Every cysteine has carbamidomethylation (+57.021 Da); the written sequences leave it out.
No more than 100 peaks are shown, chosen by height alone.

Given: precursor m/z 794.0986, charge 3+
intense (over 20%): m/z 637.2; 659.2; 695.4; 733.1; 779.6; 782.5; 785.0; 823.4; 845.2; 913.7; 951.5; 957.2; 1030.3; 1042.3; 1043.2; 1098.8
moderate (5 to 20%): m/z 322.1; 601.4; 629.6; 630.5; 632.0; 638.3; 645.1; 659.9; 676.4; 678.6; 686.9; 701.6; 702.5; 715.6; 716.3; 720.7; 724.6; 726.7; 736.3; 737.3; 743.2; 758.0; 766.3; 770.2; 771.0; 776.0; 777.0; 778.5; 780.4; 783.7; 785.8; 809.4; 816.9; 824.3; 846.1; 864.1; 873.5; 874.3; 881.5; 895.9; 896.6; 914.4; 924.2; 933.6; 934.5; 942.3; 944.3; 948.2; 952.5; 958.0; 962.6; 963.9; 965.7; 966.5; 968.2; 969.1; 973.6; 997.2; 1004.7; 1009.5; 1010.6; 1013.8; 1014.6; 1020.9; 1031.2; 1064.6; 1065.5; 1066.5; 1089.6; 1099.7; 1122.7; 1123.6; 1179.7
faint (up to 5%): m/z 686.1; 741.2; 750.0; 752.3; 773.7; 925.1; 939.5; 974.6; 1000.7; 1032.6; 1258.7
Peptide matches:
  AILGLSHGFLLGHLQSVGEEFR (confidence 99%)
Modified residues: none
Elemental formula: C109H170N30O30
Theoretical neutral mass: 2379.2699 Da
Mass error: +1.7 ppm
Explained intensity: 57%
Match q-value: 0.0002
From protein: Ketol-acid reductoisomerase, chloroplastic (KP509_24G016100, A0A8T2RVR6)
Protein positions: 225-246
Species: Ceratopteris richardii
Observed mass: 2379.274 Da
Stretches of unproven order: A1-I2, G8-F9, G18-E19, F21-R22
Labelled peaks:
* 322.1 = y2+
* 601.4 = y10++ or b18+++
* 637.2 = y5+
* 638.3 = y5+ M+1
* 659.2 = b13++
* 695.4 = y19+++
* 715.6 = b14++
* 733.1 = y20+++
* 736.3 = y6+
* 737.3 = y6+ M+1
* 779.6 = b15++
* 823.4 = y7+
* 824.3 = y7+ M+1
* 845.2 = y15++
* 896.6 = b9+
* 913.7 = y16++
* 951.5 = y8+
* 952.5 = y8+ M+1
* 957.2 = y17++
* 965.7 = b19++
* 1013.8 = y18++
* 1030.3 = b20++
* 1042.3 = y19++
* 1064.6 = y9+
* 1065.5 = y9+ M+1
* 1098.8 = y20++
* 1122.7 = b11+
* 1123.6 = b11+ M+1
* 1179.7 = b12+
* 1258.7 = y11+

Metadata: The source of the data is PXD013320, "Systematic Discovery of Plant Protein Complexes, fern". Organism(s): Ceratopteris richardii. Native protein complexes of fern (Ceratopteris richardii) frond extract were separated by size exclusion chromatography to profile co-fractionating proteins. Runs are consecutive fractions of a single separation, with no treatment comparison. The sample: run type: fraction series; material: frond extract; extract: native extract, size exclusion chromatography. The protease used was trypsin. Note that the instrument was Orbitrap Fusion. Expect fragment mass errors of up to 0.5 m/z.